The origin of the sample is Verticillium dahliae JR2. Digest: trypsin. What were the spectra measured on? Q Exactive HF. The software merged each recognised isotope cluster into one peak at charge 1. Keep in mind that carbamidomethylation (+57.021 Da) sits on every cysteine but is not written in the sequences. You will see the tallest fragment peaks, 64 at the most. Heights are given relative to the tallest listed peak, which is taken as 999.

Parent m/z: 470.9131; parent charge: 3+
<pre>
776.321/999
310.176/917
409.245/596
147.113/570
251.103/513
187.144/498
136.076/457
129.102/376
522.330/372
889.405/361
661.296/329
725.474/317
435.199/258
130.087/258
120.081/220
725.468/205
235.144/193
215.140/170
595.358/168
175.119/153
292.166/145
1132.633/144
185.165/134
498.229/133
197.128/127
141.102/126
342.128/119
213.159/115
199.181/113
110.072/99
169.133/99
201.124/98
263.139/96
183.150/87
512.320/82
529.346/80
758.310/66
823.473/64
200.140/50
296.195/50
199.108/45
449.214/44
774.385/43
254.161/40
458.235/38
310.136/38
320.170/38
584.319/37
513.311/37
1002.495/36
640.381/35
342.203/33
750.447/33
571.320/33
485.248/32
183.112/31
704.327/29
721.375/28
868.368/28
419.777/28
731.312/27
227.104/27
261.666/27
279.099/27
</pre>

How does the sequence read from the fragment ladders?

Precursor m/z = 470.9131, charge = 3+, neutral mass = 1409.717 Da.

Take water plus a proton (19.018) as the start and read the y series from the C-terminus:
y1 147.113: +128.095 = K
y2 310.176: +163.063 = Y
y3 409.245: +99.069 = V
y4 522.330: +113.085 = L/I
y6 750.447: +228.117 = possibly D + L/I, or E + V (order not shown)
y? 1132.633: +382.186 = a gap, not read here
Remainder from the last y ion to MH+: 278.09 = possibly D + Y, or F + M, or M + M(+15.99) (order not shown)

From a start of one proton (1.007), the b ions read from the N-terminal end:
b2 279.099: +278.092 = possibly D + Y, or F + M, or M + M(+15.99) (order not shown)
b3 435.199: +156.100 = R
b5 661.296: +226.097 = possibly E + P (order not shown)
b6 776.321: +115.025 = D
b7 889.405: +113.084 = L/I
b8 1002.495: +113.090 = L/I
Gap from the last b ion to MH+ - H2O: 390.22 = a gap, not read here

Putting the steps together: [278.092 Da]R[226.097 Da]DLLVYK. This is not a full sequence. L = Leu or Ile.

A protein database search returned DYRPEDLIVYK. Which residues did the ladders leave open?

DY weighs 278.090, for the gap of 278.092.
PE weighs 226.095, for the gap of 226.097.
The peptide's calculated mass is 1409.719 Da.

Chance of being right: 99%
Matched peaks:
- b6, 776.32
- y2, 310.18
- y3, 409.25
- y1, 147.11
- a2, 251.10
- imm. Y, 136.08
- y1-H2O, 129.10
- y4, 522.33
- b7, 889.41
- b5, 661.30
- b3, 435.20
- y1-NH3, 130.09
- internal VY-CO, 235.14
- y2-H2O, 292.17
- y9, 1132.63
- internal IV-CO, 185.17
- internal RPED, 498.23
- internal PED, 342.13
- internal IV, 213.16
- internal VY, 263.14
- b6-H2O, 758.31
- internal PE-CO, 199.11
- internal RP, 254.16
- internal YR, 320.17
- b8, 1002.50
- internal DLI, 342.20
- y6, 750.45
- internal PE, 227.10
- y4++, 261.67
- b2, 279.10